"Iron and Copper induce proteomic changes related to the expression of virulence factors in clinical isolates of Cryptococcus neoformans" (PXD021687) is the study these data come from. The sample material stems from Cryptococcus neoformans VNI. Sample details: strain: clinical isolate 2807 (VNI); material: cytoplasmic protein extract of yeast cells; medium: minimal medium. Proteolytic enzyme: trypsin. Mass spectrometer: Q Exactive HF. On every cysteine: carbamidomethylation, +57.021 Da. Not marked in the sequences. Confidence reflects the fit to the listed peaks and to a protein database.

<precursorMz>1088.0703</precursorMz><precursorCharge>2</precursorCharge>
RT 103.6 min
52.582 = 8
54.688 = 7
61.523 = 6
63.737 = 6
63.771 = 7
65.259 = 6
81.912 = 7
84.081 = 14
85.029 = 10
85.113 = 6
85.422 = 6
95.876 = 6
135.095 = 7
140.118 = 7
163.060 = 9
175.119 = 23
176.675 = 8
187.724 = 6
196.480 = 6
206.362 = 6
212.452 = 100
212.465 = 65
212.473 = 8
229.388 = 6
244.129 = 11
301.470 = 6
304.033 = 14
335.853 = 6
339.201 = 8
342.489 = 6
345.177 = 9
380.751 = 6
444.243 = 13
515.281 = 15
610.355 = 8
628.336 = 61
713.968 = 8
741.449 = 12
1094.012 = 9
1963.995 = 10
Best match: DKTVAIIDGSGVLYDPAGLDR
Assignment confidence: fairly confident, 90%
PTMs: none
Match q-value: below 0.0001
Protein: NAD-specific glutamate dehydrogenase (CNAG_00879, J9VU39)
Location: 748-768
Taxon: Cryptococcus neoformans
Residues the ladder does not order: D1-K2, D8-D15, P16-D20
What each peak is: 84.081: K-NH3 immonium; 175.119: y1; 244.129: b2; 339.201: int(PAGL); 345.177: b3; 444.243: b4; 515.281: b5; 610.355: b6-H2O; 628.336: y6; 741.449: b7